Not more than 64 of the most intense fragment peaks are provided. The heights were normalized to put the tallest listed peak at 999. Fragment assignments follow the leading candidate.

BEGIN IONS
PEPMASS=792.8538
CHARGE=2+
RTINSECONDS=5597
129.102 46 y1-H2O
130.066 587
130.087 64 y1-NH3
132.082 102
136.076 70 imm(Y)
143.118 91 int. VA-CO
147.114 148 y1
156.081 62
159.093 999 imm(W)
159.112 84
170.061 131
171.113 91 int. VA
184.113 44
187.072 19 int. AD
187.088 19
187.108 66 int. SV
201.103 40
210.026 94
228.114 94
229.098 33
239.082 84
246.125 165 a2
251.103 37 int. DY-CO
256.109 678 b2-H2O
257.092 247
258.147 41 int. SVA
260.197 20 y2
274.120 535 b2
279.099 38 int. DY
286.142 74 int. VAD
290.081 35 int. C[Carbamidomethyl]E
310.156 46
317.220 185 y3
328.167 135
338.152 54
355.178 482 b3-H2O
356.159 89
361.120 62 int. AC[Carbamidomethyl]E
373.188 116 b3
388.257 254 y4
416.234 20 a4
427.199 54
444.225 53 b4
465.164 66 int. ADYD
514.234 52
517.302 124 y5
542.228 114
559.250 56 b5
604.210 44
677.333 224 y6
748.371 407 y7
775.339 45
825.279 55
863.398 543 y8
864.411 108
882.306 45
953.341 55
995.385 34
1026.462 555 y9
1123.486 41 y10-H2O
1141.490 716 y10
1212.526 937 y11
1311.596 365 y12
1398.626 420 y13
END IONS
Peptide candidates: {"WSVADYDAC[Carbamidomethyl]EAGIK": "99%"}
Modified residues: carbamidomethylation on C9; Molecular formula: C69H101N17O24S; Precursor mass error: +0.3 ppm; Matched intensity: 78%; Precursor neutral mass: 1583.693 Da; Residues the ladder does not order: none

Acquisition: Protease used: trypsin. MS instrument: Q Exactive.